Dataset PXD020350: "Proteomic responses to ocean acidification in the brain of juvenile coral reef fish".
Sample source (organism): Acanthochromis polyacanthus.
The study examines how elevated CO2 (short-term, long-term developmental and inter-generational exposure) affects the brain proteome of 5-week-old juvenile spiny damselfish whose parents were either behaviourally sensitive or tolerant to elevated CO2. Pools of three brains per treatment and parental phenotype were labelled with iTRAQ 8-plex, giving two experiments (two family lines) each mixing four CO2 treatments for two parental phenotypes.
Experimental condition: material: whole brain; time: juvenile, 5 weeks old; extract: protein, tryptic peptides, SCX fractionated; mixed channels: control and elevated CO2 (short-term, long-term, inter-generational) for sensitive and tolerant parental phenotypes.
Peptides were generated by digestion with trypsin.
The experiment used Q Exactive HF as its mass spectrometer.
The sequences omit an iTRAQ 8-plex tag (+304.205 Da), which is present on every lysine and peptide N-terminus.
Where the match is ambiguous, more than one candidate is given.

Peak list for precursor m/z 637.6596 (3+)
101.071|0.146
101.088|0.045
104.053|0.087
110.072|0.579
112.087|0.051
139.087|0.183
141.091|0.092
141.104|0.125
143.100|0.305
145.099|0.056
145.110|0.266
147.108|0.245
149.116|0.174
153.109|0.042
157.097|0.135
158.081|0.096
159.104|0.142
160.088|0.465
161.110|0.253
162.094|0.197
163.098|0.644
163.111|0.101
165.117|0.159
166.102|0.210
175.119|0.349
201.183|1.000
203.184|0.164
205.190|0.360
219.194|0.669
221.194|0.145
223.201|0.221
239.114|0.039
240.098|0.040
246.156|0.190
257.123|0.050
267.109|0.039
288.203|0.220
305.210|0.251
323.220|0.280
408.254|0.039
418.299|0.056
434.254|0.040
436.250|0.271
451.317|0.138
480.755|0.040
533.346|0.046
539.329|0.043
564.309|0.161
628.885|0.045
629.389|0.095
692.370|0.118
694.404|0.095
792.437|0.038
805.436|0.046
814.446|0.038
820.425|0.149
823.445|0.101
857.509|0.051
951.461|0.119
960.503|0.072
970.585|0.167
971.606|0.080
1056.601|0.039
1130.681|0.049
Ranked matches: {"MQQQMHEKDQ": "99%"}
Modifications: only the fixed ones
Calculated mass: 1909.9600 Da
Explained intensity: 21%
Cleavages seen: 7 of 9
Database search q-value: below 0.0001
Observed mass: 1909.957 Da
Order taken from the database: K8-Q10
Interpreted peaks: y3 (694.404); y4 (823.445); y5 (960.503); y5^2 (480.755); b1 (436.250); b2 (564.309); b3 (692.370); b4 (820.425); b5 (951.461); y4-H2O (805.436); a1 (408.254); a4 (792.437); Q immonium (101.071); M immonium (104.053); H immonium (110.072); tag ion (305.210)